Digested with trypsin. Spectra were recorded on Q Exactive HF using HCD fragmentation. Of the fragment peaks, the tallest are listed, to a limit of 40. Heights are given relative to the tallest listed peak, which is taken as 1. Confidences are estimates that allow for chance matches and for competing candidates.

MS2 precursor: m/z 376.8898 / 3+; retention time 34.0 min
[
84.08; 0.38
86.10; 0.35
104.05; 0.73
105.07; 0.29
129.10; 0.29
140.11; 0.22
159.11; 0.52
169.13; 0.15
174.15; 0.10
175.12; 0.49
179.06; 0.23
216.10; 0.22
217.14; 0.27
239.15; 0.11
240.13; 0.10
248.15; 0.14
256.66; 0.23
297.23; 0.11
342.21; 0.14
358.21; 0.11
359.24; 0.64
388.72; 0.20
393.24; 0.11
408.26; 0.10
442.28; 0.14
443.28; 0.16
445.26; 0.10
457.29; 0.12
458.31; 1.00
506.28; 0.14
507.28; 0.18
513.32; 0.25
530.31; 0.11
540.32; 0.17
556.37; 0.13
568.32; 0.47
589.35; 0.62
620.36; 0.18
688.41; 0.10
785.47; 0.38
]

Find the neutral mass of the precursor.
1127.648 Da, the result of (m/z minus 1.00728) times 3.

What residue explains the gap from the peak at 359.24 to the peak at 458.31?
The observed gap, 99.07, agrees with the residue mass of valine (V), 99.07.

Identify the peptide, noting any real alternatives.
SQKPVMVK[Propionyl]R
How sure: probable, 90%

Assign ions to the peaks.
84.08 is immonium K-NH3, 104.05 is immonium M, 175.12 is y1, 216.10 is b2, 342.21 is y2-NH3, 359.24 is y2, 393.24 is y6^2, 457.29 is y7^2, 458.31 is y3, 540.32 is b5, 589.35 is y4, 688.41 is y5, 785.47 is y6